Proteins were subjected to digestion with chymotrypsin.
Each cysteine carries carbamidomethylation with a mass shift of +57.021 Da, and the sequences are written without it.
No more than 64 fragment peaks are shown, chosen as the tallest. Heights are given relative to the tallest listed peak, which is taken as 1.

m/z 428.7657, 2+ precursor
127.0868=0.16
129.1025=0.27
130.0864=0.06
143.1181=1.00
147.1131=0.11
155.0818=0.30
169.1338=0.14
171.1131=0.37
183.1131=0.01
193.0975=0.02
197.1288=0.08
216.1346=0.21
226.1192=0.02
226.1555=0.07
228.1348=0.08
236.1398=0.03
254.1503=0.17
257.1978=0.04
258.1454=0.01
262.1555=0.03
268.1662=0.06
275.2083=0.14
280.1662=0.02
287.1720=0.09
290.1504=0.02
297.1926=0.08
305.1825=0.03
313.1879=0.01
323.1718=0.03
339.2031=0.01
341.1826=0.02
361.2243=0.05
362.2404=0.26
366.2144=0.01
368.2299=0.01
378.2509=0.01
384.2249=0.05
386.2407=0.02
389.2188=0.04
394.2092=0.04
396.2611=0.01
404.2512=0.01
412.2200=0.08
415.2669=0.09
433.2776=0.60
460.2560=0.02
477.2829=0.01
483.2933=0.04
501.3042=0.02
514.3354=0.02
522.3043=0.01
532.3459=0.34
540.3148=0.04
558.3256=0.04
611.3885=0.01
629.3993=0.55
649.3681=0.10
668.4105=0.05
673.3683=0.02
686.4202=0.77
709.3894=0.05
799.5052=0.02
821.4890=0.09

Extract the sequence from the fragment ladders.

In neutral form, the 2+ precursor at m/z 428.7657 has a mass of 855.517 Da.

y-ion ladder, read starting at the C-terminus, from H2O plus a proton (19.018):
y1 147.1131: +128.0953 = K
y2 275.2083: +128.0952 = K
y3 362.2404: +87.0321 = S
y4 433.2776: +71.0372 = A
y5 532.3459: +99.0683 = V
y6 629.3993: +97.0534 = P
y7 686.4202: +57.0209 = G
y8 799.5052: +113.0850 = L/I
Last y ion to whole peptide (MH+): 57.02 = G

Series: b; read from: N-terminus; start: a proton (1.007):
b2 171.1131: +170.1058 = a gap, perhaps A + V, or G + L/I
b3 228.1348: +57.0217 = G

The peptide matched here is GLGPVASKK; its mass is calculated as 855.518 Da. Telling L from I takes more than these masses.

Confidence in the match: almost certain
Fragment assignments: 143.1181 a2, 686.4202 y7, 433.2776 y4, 629.3993 y6, 171.1131 b2, 532.3459 y5, 155.0818 GP internal, 129.1025 y1-H2O, 362.2404 y3, 216.1346 SK internal, 254.1503 GPV internal, 127.0868 GP-CO internal, 275.2083 y2, 169.1338 PV-CO internal, 147.1131 y1, 287.1720 ASK internal, 415.2669 y4-H2O, 197.1288 PV internal, 228.1348 b3, 268.1662 LGP internal, 130.0864 y1-NH3, 668.4105 y7-H2O, 483.2933 PVASK internal, 257.1978 y2-H2O, 514.3354 y5-H2O, 386.2407 VASK internal, 799.5052 y8, 611.3885 y6-H2O, 258.1454 VAS internal, 477.2829 b6-H2O